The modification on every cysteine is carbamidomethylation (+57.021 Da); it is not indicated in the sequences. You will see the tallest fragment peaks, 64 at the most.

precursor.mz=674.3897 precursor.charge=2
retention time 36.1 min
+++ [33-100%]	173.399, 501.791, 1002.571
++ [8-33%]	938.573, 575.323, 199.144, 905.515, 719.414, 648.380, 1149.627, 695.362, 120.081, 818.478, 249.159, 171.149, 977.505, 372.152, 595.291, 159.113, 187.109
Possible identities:
1. VVFPSVAAAM(+15.99)IVK 0.99
Mods: oxidation on M10
Calculated monoisotopic mass: 1346.7632 Da
Error: +1.2 ppm
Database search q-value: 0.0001
Source protein: SPBc2 prophage-derived glycosyltransferase SunS (sunS1, A0A0D8FWE2)
Measured neutral mass: 1346.765 Da
Residues whose order the peaks leave open: A8-K13
Identified fragments: imm F 120.081, int(SV-28) 159.113, a2 171.149, int(SV) 187.109, b2 199.144, y10(2+) 501.791, y11(2+) 575.323, y6 648.380, y7 719.414, y8 818.478, y9 905.515, y10-64 938.573, y10 1002.571, y11 1149.627

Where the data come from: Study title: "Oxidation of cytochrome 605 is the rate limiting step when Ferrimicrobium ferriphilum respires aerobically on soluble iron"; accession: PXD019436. Sample: Ferrimicrobium acidiphilum DSM 19497. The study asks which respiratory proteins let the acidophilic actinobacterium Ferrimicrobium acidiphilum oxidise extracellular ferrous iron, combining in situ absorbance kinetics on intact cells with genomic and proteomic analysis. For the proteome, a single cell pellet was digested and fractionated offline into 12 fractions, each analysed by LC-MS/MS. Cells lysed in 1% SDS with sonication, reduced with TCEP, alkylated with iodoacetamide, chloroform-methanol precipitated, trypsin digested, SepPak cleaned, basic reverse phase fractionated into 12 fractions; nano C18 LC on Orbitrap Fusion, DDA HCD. Sample details: run type: fraction series; strain: DSM 19497; material: cells; fraction: basic reverse phase fraction 05. The proteins were cleaved with trypsin. The measurements used Orbitrap Fusion as the mass spectrometer and HCD for fragmentation.